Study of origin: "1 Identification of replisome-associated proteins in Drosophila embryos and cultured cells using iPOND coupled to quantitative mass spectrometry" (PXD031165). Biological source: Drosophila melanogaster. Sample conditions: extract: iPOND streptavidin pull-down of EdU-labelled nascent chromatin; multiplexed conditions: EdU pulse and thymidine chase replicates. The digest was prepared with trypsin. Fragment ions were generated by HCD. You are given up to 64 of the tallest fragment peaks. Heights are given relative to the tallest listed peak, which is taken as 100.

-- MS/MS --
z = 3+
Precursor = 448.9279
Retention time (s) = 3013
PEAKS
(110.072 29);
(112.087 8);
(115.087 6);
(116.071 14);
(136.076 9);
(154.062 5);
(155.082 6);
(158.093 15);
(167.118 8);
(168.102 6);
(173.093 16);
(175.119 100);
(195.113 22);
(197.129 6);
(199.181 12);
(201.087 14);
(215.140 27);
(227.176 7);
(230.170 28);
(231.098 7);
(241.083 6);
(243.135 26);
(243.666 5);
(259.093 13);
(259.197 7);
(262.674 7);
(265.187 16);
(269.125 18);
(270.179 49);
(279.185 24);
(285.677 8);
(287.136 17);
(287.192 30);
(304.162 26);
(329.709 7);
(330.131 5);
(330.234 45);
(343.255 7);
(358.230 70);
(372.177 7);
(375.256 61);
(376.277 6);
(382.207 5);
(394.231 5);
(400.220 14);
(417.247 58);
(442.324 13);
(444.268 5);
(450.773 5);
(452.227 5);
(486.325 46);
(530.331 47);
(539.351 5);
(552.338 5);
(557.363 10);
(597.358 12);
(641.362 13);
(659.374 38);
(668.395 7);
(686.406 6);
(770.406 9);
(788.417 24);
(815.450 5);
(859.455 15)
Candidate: GAK[TMT6plex]AEEILER [99%]
PTMs: a TMT 6/10/11-plex tag on K3
Mass error: +0.5 ppm
Intensity explained: 61%
Bonds covered: 7 of 9
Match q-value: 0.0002
Protein match: Large ribosomal subunit protein uL5 (RpL11, P46222)
Order taken from the database: G1-K3
Marked peaks: 112.087 R-NH3 immonium; 158.093 y1-NH3; 173.093 internal-AE-CO; 175.119 y1; 199.181 internal-IL-CO; 201.087 internal-AE; 215.140 internal-EI-CO; 227.176 internal-IL; 230.170 tag ion; 231.098 internal-EE-CO; 241.083 internal-EE-H2O; 243.135 internal-EI; 243.666 b3^2; 259.093 internal-EE; 270.179 b4-H2O^2; 279.185 b4^2; 287.136 y2-NH3; 304.162 y2; 330.131 internal-AEE; 372.177 internal-EEI; 400.220 y3-NH3; 417.247 y3; 486.325 b3; 530.331 y4; 539.351 b4-H2O; 557.363 b4; 641.362 y5-H2O; 659.374 y5; 668.395 b5-H2O; 686.406 b5; 770.406 y6-H2O; 788.417 y6; 815.450 b6; 859.455 y7